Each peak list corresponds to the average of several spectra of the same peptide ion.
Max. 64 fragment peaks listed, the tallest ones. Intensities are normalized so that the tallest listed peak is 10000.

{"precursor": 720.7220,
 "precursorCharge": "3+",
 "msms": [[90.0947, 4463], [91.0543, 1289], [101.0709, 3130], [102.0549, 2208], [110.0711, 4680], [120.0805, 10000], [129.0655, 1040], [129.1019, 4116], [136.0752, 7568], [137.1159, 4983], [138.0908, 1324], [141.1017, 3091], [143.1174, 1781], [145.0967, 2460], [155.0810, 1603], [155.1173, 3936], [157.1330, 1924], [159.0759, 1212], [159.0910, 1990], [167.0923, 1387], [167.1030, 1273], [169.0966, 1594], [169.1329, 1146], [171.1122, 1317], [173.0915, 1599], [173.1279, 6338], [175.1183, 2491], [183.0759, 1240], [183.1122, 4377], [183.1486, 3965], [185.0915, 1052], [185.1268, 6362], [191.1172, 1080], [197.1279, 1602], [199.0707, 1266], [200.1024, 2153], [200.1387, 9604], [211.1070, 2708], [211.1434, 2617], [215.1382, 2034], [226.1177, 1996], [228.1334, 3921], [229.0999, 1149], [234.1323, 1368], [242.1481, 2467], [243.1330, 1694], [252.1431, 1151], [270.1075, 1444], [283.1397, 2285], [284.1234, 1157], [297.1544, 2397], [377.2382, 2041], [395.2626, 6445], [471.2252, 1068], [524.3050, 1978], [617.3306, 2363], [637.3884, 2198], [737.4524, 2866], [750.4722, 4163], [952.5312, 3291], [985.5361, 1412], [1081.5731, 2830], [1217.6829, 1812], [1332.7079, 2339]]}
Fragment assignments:
m/z 185.1268: y1
m/z 395.2626: y3
m/z 524.3050: y4
m/z 637.3884: y5
m/z 750.4722: y6
m/z 952.5312: y8
m/z 1081.5731: y9
m/z 1217.6829: y10
m/z 1332.7079: y11
m/z 228.1334: b2
m/z 211.1070: b2-NH3
m/z 297.1544: b3-H2O
m/z 200.1387: a2
m/z 102.0549: imm E
Leading candidate: NLSLESAIDK[+8.0142]ESDLLEPLR[+10.0083]
Match confidence: firm, 99%
PTMs: a heavy SILAC label on K10 and a heavy SILAC label on R19; Chemical formula: C80[13C]12H156N18[15N]6O34; Monoisotopic mass: 2159.1440 Da; Cleavages seen: 10 of 18; Taxon: Escherichia coli; Order not shown by the fragments: N1-L2, S3-I8, S12-D13, P17-L18

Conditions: The analysed material came from Escherichia coli. Fragmentation type: HCD.